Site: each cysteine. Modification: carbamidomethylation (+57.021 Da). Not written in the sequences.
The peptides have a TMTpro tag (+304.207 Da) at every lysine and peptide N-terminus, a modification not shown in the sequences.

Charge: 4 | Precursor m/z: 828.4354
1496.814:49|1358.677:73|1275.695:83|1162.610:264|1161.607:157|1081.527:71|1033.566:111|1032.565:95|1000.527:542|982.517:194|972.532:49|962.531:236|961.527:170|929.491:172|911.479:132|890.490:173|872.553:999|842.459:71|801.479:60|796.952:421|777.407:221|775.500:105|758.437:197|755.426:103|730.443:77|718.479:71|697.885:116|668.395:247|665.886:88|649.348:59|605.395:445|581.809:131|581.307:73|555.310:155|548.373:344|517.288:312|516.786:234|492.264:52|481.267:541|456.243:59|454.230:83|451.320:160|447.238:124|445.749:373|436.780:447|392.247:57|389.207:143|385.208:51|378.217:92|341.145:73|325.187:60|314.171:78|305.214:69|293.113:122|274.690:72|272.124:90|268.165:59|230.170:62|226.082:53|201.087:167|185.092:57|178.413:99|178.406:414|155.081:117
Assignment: SYLSSSAPSSSPAGLDGSQQGAVPGLGPK 0.90
Molecular formula: C131[13C]14H234N34[15N]4O49; Precursor mass error: -6.4 ppm; Bond coverage: 14 of 28; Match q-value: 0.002; Species: Homo sapiens; Observed mass: 3309.712 Da; Order taken from the database: P8-S11, P12-V23
Matched peaks:
451.32: y_1 +K
548.37: y_2 +P
274.69: y_2++
605.40: y_3 +G
718.48: y_4 +L
775.50: y_5 +G
872.55: y_6 +P
436.78: y_6++
392.25: b_1 +S
555.31: b_2 +Y
668.40: b_3 +L
755.43: b_4 +S
842.46: b_5 +S
929.49: b_6 +S
1000.53: b_7 +A
1358.68: b_11
911.48: b_6-H2O
982.52: b_7-H2O
972.53: a_7
155.08: internal PG
185.09: internal PS
268.17: internal AVP
272.12: internal PSS
325.19: internal GAVP
454.23: internal PAGLD
305.21: whole tag

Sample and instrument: This one is from Homo sapiens. Peptides were generated by digestion with trypsin. Data were collected with HCD fragmentation on Orbitrap Fusion Lumos.